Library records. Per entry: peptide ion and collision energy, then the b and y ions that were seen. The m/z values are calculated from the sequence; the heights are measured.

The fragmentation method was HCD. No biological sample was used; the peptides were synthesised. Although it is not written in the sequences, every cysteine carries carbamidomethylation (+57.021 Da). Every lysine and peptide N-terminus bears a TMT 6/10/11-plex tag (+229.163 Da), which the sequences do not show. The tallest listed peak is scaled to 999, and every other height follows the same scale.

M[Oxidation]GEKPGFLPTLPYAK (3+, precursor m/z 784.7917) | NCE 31
354.22;130 (y_4^2),
376.28;90 (y_1),
377.21;20 (b_1),
410.76;30 (y_5^2),
447.31;120 (y_2),
460.77;60 (b_4^2),
509.81;80 (y_7^2),
537.80;30 (b_6^2),
563.27;30 (b_3),
566.35;30 (y_8^2),
610.38;70 (y_3),
611.34;230 (b_7^2),
667.88;639 (b_8^2),
707.43;999 (y_4),
716.41;20 (b_9^2),
716.92;20 (y_11^2),
766.93;240 (b_10^2),
820.51;90 (y_5),
823.47;320 (b_11^2),
895.55;50 (y_12^2),
920.53;30 (b_4),
921.56;80 (y_6),
953.53;10 (b_13^2),
960.07;10 (y_13^2),
988.58;60 (y_14^2),
1018.61;589 (y_7),
1131.70;50 (y_8),
1221.67;30 (b_7),
1278.77;20 (y_9),
1334.75;70 (b_8),
1432.84;50 (y_11),
1645.94;10 (b_11)

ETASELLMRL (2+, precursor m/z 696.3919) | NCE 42
132.10;20 (y_1),
288.20;90 (y_2),
359.21;360 (b_1),
419.24;100 (y_3),
460.26;160 (b_2),
531.30;190 (b_3),
532.33;150 (y_4),
618.33;230 (b_4),
630.84;100 (b_9^2),
645.41;180 (y_5),
747.37;999 (b_5),
774.45;30 (y_6),
860.46;599 (b_6),
932.52;50 (y_8),
973.54;180 (b_7),
1033.57;130 (y_9)

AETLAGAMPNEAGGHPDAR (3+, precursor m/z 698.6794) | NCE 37
175.12;80 (y_1),
246.16;699 (y_2),
298.15;30 (y_5^2),
301.21;50 (b_1),
355.17;20 (y_7^2),
361.18;20 (y_3),
390.69;30 (y_8^2),
430.25;100 (b_2),
455.21;10 (y_9^2),
458.24;270 (y_4),
512.23;40 (y_10^2),
531.30;240 (b_3),
560.76;140 (y_11^2),
595.29;60 (y_5),
644.38;420 (b_4),
652.32;80 (y_6),
709.34;360 (y_7),
715.42;240 (b_5),
772.44;909 (b_6),
780.37;340 (y_8),
782.37;10 (y_16^2),
843.48;999 (b_7),
909.42;160 (y_9),
924.94;10 (b_17^2),
974.52;300 (b_8),
1023.46;150 (y_10),
1120.51;529 (y_11),
1251.55;20 (y_12),
1379.61;10 (y_14)

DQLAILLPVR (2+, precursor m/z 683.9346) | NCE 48
175.12;579 (y_1),
274.19;20 (y_2),
345.20;500 (b_1),
371.24;230 (y_3),
473.26;509 (b_2),
484.32;100 (y_4),
586.34;509 (b_3),
597.41;40 (y_5),
657.38;999 (b_4),
710.49;30 (y_6),
770.46;490 (b_5),
781.53;70 (y_7),
883.55;160 (b_6),
894.61;50 (y_8),
1022.67;130 (y_9)

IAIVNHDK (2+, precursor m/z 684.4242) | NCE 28
343.25;460 (b_1),
376.28;999 (y_1),
414.29;340 (b_2),
491.30;200 (y_2),
513.30;110 (y_7^2),
527.38;360 (b_3),
626.44;300 (b_4),
628.36;220 (y_3),
740.49;170 (b_5),
742.40;350 (y_4),
841.47;360 (y_5),
877.55;130 (b_6),
954.56;170 (y_6),
992.57;599 (b_7),
1025.59;330 (y_7)

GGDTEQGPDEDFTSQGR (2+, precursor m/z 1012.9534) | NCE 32
175.12;170 (y_1),
232.14;70 (y_2),
287.19;120 (b_1),
344.21;70 (b_2),
360.20;60 (y_3),
447.23;110 (y_4),
459.24;879 (b_3),
548.28;90 (y_5),
560.29;170 (b_4),
689.33;470 (b_5),
695.35;999 (y_6),
810.37;180 (y_7),
817.39;450 (b_6),
874.41;250 (b_7),
939.42;609 (y_8),
971.46;20 (b_8),
1054.44;30 (y_9),
1086.49;310 (b_9),
1151.50;140 (y_10),
1208.52;290 (y_11),
1215.53;70 (b_10),
1330.56;350 (b_11),
1336.58;70 (y_12),
1465.62;50 (y_13),
1477.63;60 (b_12),
1566.67;290 (y_14),
1578.68;20 (b_13),
1665.71;20 (b_14),
1681.69;20 (y_15),
1738.72;20 (y_16),
1850.79;90 (b_16)

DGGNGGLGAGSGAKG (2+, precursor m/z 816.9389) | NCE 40
345.20;999 (b_1),
402.22;230 (b_2),
433.30;669 (y_2),
459.24;260 (b_3),
504.33;320 (y_3),
561.36;519 (y_4),
573.28;460 (b_4),
630.30;350 (b_5),
648.39;240 (y_5),
687.33;949 (b_6),
705.41;649 (y_6),
776.45;250 (y_7),
779.42;90 (b_14^2),
800.41;559 (b_7),
833.47;749 (y_8),
857.43;639 (b_8),
928.47;450 (b_9),
946.55;160 (y_9),
985.49;200 (b_10),
1003.57;180 (y_10),
1060.59;240 (y_11),
1072.52;90 (b_11),
1129.54;180 (b_12),
1200.58;160 (b_13),
1288.68;180 (y_14)

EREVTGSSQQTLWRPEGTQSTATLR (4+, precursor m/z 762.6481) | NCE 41
175.12;999 (y_1),
258.16;170 (b_2^2),
288.20;110 (y_2),
322.68;170 (b_3^2),
359.21;160 (b_1),
372.22;90 (b_4^2),
389.25;70 (y_3),
439.24;40 (y_8^2),
451.25;100 (b_6^2),
460.29;130 (y_4),
494.77;220 (b_7^2),
538.28;300 (b_8^2),
561.34;140 (y_5),
602.31;490 (b_9^2),
630.00;60 (b_14^3),
648.37;250 (y_6),
658.34;70 (y_17^3),
658.85;60 (y_12^2),
666.34;500 (b_10^2),
716.87;280 (b_11^2),
724.37;50 (b_17^3),
751.89;280 (y_13^2),
773.41;130 (b_12^2),
800.74;70 (b_19^3),
808.43;200 (y_14^2),
858.96;280 (y_15^2),
863.43;90 (b_21^3),
866.45;110 (b_13^2),
901.49;120 (b_6),
922.98;220 (y_16^2),
934.50;350 (y_9),
944.50;100 (b_14^2),
958.49;100 (b_24^3),
988.53;80 (b_7),
1030.53;160 (y_18^2),
1057.55;130 (b_16^2),
1063.54;130 (y_10),
1075.56;90 (b_8),
1102.56;110 (y_20^2),
1153.08;110 (y_21^2),
1160.59;829 (y_11),
1203.62;140 (b_9)